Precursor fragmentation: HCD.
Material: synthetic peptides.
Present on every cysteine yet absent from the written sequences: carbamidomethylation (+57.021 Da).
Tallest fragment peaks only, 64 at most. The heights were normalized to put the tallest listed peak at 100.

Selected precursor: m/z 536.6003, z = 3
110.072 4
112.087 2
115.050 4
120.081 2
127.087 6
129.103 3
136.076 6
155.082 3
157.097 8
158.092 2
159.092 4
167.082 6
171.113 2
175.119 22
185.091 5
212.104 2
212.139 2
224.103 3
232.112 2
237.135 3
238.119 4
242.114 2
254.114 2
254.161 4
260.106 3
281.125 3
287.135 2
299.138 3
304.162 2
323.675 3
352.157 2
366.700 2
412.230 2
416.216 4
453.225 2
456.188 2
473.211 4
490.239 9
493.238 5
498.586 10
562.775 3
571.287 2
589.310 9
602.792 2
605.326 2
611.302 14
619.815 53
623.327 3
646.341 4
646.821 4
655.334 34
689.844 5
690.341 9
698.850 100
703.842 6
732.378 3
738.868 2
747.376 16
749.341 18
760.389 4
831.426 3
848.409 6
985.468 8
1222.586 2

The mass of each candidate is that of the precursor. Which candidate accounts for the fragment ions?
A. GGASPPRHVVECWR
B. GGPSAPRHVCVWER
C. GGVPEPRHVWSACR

Option B: GGPSAPRHVCVWER.

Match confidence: confident, 99%
Explained peaks: 110.072: imm. H, 112.087: imm. R-NH3, 115.050: b2, 127.087: internal GP-CO, 155.082: internal GP, 157.097: internal PS-CO, 158.092: y1-NH3, 159.092: imm. W, 167.082: internal PS-H2O, 175.119: y1, 185.091: internal PS, 212.104: b3, 224.103: internal GPS-H2O, 232.112: internal VC-CO, 237.135: internal HV, 242.114: internal GPS, 254.161: internal PR, 260.106: internal VC, 281.125: b4-H2O, 287.135: y2-NH3, 299.138: b4, 304.162: y2, 412.230: internal SAPR, 473.211: y3-NH3, 490.239: y3, 493.238: y7(2+), 498.586: y12(3+), 562.775: y8-NH3(2+), 571.287: y8(2+), 589.310: y4, 611.302: y9-NH3(2+), 619.815: y9(2+), 623.327: b7, 646.341: internal PSAPRH, 646.821: y10-NH3(2+), 655.334: y10(2+), 689.844: y11-H2O(2+), 690.341: y11-NH3(2+), 698.850: y11(2+), 738.868: y12-NH3(2+), 747.376: y12(2+), 749.341: y5, 760.389: b8, 848.409: y6, 985.468: y7